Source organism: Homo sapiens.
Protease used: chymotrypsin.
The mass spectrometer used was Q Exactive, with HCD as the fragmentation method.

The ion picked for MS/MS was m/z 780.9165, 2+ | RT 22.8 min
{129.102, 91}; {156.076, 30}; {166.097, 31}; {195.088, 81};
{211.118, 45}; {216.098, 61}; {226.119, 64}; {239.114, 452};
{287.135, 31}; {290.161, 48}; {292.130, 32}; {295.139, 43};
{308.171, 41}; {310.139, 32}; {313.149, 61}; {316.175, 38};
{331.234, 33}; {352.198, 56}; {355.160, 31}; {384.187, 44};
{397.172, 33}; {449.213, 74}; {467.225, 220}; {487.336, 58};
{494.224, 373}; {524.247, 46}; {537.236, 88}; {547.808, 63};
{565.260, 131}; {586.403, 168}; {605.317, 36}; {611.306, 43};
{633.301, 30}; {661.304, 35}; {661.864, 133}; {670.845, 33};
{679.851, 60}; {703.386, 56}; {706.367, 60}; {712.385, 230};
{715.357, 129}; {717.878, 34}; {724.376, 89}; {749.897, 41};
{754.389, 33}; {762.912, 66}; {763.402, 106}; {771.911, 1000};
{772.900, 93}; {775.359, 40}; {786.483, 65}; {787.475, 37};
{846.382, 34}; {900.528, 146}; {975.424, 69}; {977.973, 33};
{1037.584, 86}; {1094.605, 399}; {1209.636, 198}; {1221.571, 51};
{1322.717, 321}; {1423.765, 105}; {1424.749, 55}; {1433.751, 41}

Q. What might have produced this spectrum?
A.
- HTIN[+0.9840]GHNAEVRKAL - 0.99

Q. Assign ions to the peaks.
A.
* 331.234 = y3
* 487.336 = y4
* 586.403 = y5
* 786.483 = y7
* 900.528 = y8
* 1037.584 = y9
* 1094.605 = y10
* 547.808 = y10++
* 1209.636 = y11
* 605.317 = y11++
* 1322.717 = y12
* 661.864 = y12++
* 1423.765 = y13
* 712.385 = y13++
* 239.114 = b2
* 352.198 = b3
* 467.225 = b4
* 524.247 = b5
* 661.304 = b6
* 846.382 = b8
* 975.424 = b9
* 679.851 = b12++
* 703.386 = y13-H2O++
* 449.213 = b4-H2O
* 670.845 = b12-H2O++
* 706.367 = b13-H2O++
* 211.118 = a2
* 771.911 = precursor-H2O++
* 195.088 = int. GH

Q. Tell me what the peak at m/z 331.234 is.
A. Ion y3 is the peak at m/z 331.234: the last 3 residues (KAL), charge 1+.